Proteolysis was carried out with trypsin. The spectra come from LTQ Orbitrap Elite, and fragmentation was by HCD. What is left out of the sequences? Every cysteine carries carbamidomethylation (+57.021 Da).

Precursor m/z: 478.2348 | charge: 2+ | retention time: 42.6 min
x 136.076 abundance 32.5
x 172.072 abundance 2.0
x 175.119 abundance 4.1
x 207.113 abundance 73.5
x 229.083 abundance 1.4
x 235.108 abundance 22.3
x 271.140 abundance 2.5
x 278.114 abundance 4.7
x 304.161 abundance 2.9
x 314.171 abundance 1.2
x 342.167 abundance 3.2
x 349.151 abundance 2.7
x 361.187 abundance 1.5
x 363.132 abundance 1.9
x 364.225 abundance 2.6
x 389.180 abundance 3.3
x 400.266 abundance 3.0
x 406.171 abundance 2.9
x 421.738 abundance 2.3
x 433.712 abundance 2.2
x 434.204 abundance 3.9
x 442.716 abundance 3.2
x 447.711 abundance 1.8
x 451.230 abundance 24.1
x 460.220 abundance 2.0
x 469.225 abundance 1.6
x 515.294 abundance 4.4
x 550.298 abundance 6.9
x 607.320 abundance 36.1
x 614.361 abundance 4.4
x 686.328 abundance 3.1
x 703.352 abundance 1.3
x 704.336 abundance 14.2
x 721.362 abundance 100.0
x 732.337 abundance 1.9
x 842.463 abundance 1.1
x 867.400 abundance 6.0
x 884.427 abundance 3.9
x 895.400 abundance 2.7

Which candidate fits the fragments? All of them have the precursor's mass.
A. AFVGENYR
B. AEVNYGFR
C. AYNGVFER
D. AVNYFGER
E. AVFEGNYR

Option C, AYNGVFER. Matching b and y ions: 3 for A, 3 for B, 12 for C, 5 for D and 3 for E.

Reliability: secure, 99%
Marked peaks: y1+ = 175.119, y2+ = 304.161, y3+ = 451.230, y4+ = 550.298, y5+ = 607.320, y6+ = 721.362, y6++ = 361.187, y7+ = 884.427, y7++ = 442.716, b2+ = 235.108, b3+ = 349.151, b4+ = 406.171, y3-NH3+ = 434.204, y6-H2O+ = 703.352, y6-NH3+ = 704.336, y7-NH3+ = 867.400, y7-H2O++ = 433.712, a2+ = 207.113, precursor-H2O++ = 469.225, int NG = 172.072, int NGV = 271.140, int YN = 278.114, imm. Y = 136.076